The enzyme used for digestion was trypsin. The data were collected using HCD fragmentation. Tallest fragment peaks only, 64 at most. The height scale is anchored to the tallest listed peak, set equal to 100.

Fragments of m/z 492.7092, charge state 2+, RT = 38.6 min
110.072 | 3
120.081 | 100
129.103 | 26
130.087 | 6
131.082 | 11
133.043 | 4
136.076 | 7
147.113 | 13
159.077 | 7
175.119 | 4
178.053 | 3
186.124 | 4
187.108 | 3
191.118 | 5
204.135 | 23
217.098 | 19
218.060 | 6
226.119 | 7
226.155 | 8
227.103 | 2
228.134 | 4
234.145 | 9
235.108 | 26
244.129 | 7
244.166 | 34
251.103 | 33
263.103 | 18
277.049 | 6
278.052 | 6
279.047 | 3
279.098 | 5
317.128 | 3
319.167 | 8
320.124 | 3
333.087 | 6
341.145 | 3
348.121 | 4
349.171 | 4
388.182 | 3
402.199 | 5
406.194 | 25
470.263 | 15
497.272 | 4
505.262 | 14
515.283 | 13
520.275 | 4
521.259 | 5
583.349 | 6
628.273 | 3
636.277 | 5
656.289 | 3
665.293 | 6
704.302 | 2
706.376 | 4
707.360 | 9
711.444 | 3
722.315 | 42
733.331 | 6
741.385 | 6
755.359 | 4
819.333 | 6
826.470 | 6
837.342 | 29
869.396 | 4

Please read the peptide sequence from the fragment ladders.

In neutral form, the 2+ precursor at m/z 492.7092 has a mass of 983.404 Da.

For the y series, read from the C-terminus and start from water plus a proton (19.018):
y1 147.113: +128.095 = K
y2 204.135: +57.022 = G
y4 406.194: +202.059 = possibly A + M, or D + S
y5 505.262: +99.068 = V
y6 665.293: +160.031 = C(+57.02)
y7 722.315: +57.022 = G
y8 837.342: +115.027 = D
From the final y ion to the full peptide (MH+): 147.07 = F

Starting from a proton (1.007), the b series reads from the N-terminus:
b2 263.103: +262.096 = possibly D + F, or M + M
b3 320.124: +57.021 = G

These singly charged ions give only part of the sequence: FDGC[+57.0215]V<202.059>GK.

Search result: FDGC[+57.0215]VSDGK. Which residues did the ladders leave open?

The gap of 202.059 is SD, calculated 202.059.
The whole peptide comes to 983.402 Da, against 983.404 measured.

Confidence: 0.99
Assignments:
120.081  Imm-F
129.103  y1-H2O
130.087  y1-NH3
133.043  Imm-C(cam)
147.113  y1
186.124  y2-H2O
187.108  y2-NH3
204.135  y2
218.060  int. GC[+57.0215]
235.108  a2
244.129  y5-H2O 2+
263.103  b2
317.128  int. GC[+57.0215]V
320.124  b3
333.087  int. DGC[+57.0215]
388.182  y4-H2O
406.194  y4
505.262  y5
665.293  y6
704.302  y7-H2O
722.315  y7
819.333  y8-H2O
837.342  y8